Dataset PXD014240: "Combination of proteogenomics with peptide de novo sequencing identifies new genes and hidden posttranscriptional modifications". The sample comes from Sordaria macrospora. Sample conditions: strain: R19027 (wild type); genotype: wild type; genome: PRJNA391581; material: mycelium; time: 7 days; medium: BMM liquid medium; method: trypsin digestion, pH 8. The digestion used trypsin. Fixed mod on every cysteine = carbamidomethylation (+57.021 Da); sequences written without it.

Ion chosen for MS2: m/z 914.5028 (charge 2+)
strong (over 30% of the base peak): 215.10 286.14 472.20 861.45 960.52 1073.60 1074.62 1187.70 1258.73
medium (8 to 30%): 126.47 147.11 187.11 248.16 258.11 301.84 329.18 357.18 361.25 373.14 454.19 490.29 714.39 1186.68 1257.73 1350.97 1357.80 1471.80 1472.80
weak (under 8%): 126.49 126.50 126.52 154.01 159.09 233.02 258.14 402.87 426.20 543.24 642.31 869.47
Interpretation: VDAADVALLVEELELTK
Confidence: 99%
Modified residues: none | Precursor error: +1.8 ppm | Explained intensity: 54% | Bond coverage: 13 of 16 | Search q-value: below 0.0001 | From protein: Nascent polypeptide-associated complex subunit alpha-like UBA domain-containing protein (SMACR_04835, A0A8S8ZVA1) | Position in protein: 82-98 | Residues whose order the peaks leave open: V1-D2, E11-L13
Peak identities: y1 at 147.11, a2 at 187.11, b2 at 215.10, y2 at 248.16, a3 at 258.14, b3 at 286.14, a4 at 329.18, b4 at 357.18, y3 at 361.25, internal DAAD at 373.14, b5-H2O at 454.19, b5 at 472.20, y4 at 490.29, b7 at 642.31, y6-H2O at 714.39, y7 at 861.45, y8 at 960.52, y9 at 1073.60, y10 at 1186.68, y11 at 1257.73, y13 at 1471.80